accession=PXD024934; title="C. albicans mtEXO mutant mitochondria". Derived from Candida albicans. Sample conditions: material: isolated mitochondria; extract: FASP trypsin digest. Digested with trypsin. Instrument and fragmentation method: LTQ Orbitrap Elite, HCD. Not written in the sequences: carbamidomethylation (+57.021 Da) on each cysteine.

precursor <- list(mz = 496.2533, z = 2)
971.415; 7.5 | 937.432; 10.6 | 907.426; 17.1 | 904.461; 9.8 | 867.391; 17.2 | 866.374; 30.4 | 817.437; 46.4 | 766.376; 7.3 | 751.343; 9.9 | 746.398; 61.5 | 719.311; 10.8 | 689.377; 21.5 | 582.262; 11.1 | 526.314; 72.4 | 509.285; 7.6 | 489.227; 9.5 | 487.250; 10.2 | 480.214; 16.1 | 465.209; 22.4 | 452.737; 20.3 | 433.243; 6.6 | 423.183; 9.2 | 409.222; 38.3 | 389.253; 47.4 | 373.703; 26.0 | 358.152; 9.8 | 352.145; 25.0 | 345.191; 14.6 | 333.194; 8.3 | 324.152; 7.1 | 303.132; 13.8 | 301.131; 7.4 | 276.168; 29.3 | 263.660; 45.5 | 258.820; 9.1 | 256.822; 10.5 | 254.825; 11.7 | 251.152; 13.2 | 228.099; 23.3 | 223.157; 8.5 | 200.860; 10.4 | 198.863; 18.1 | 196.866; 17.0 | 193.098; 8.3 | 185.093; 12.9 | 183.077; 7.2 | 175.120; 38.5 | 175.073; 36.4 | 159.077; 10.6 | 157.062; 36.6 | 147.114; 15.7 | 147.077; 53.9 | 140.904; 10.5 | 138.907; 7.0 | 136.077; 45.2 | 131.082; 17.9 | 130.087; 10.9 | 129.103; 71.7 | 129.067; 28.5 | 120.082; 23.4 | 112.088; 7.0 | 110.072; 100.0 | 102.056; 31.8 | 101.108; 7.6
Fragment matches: 175.120 y1 +R, 276.168 y2 +T, 389.253 y3 +L, 526.314 y4 +H, 263.660 y4++, 689.377 y5 +Y, 345.191 y5++, 746.398 y6 +G, 373.703 y6++, 817.437 y7 +A, 409.222 y7++, 904.461 y8 +S, 452.737 y8++, 175.073 b2 +SS, 303.132 b4 +AG, 509.285 y4-NH3, 157.062 b2-H2O, 228.099 b3-H2O, 147.077 a2, 487.250 precursor-H2O++, 129.067 internal-AG, 131.082 internal-SA-CO, 159.077 internal-SA, 223.157 internal-HL-CO, 251.152 internal-HL, 301.131 internal-YH, 358.152 internal-GYH, 110.072 H immonium, 112.088 R-NH3 immonium, 136.077 Y immonium
Top candidate: SSAGYHLTR - 0.99
Molecular formula: C42H66N14O14
Theoretical neutral mass: 990.4883 Da
Error: +3.8 ppm
Intensity explained: 64%
Cleavages seen: 8 of 8
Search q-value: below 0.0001
From protein: D-lactate dehydrogenase (cytochrome) (DLD1, A0A1D8PGR9)
Precursor neutral mass: 990.492 Da
Order not fixed by the main ion series: none